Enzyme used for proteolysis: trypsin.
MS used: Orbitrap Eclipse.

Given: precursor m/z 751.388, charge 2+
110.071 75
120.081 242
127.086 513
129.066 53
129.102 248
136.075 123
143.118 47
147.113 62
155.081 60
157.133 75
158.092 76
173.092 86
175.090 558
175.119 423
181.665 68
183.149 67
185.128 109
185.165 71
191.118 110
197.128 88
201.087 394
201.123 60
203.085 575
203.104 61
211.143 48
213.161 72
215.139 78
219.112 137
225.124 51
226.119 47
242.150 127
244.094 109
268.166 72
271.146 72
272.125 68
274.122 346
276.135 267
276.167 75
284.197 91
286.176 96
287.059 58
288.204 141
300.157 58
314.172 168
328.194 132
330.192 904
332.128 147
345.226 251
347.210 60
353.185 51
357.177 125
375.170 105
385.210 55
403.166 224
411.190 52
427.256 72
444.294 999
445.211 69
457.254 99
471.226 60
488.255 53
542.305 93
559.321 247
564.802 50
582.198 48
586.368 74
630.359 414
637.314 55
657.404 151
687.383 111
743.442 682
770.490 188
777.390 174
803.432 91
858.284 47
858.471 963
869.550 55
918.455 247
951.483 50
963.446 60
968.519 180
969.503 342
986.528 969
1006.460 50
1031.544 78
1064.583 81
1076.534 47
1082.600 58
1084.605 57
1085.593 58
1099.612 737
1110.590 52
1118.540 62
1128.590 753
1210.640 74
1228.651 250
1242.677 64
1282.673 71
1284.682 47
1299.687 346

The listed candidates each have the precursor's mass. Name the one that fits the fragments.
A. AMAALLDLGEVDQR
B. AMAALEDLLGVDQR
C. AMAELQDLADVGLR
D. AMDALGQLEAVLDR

C, that is, AMAELQDLADVGLR. b and y ion matches: 5 for A, 6 for B, 15 for C and 3 for D.

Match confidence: secure
Annotation: internal LA-CO = 157.133, y1-NH3 = 158.092, internal AE-CO = 173.092, a2 = 175.090, y1 = 175.119, internal LA = 185.128, internal AE = 201.087, b2 = 203.085, internal LQ = 242.150, internal QD = 244.094, internal DVG = 272.125, b3 = 274.122, y2 = 288.204, internal DLA = 300.157, internal AEL = 314.172, internal MAE = 332.128, y3 = 345.226, internal LQD = 357.177, a4 = 375.170, internal DVGL = 385.210, b4 = 403.166, y4 = 444.294, internal MAEL = 445.211, y5 = 559.321, y6 = 630.359, y7 = 743.442, y8 = 858.471, y9-H2O = 968.519, y9-NH3 = 969.503, y9 = 986.528, y10 = 1099.612, y11-H2O = 1210.640, y11 = 1228.651, y12-NH3 = 1282.673, y12 = 1299.687